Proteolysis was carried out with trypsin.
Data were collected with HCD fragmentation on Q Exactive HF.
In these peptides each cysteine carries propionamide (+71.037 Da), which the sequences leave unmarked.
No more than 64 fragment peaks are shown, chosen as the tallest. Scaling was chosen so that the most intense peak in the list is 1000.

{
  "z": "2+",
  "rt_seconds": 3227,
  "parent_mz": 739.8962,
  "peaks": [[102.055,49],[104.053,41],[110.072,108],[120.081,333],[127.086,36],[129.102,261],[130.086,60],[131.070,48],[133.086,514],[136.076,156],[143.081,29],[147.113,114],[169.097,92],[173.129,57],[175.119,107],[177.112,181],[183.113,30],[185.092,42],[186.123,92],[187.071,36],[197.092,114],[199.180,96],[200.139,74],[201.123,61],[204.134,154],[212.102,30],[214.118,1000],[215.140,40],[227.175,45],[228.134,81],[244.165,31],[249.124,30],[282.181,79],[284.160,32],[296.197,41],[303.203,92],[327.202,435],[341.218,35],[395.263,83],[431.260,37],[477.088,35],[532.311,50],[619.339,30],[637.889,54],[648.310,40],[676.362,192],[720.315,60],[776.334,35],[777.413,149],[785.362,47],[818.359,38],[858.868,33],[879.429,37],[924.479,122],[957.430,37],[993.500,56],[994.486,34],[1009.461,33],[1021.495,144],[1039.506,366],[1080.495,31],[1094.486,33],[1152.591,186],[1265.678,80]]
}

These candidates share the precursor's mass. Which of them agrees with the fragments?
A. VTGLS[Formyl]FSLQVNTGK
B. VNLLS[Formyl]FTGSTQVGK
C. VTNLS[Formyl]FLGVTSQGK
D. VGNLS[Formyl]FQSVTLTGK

Choice B, VNLLS[Formyl]FTGSTQVGK. b and y ions matched to peaks: 3 for A, 14 for B, 5 for C and 2 for D.

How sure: 90%
Interpreted peaks: 214.118 -> b2, 327.202 -> b3, 1039.506 -> y10, 120.081 -> Imm-F, 129.102 -> y1-H2O, 676.362 -> y7, 1152.591 -> y11, 204.134 -> y2, 777.413 -> y8, 1021.495 -> y10-H2O, 924.479 -> y9, 147.113 -> y1, 197.092 -> b2-NH3, 199.180 -> internal LL-CO, 303.203 -> y3, 186.123 -> a2, 228.134 -> internal NL, 1265.678 -> y12, 200.139 -> internal NL-CO, 130.086 -> y1-NH3, 532.311 -> y5, 227.175 -> internal LL, 431.260 -> y4, 341.218 -> internal NLL, 249.124 -> internal FT, 619.339 -> y6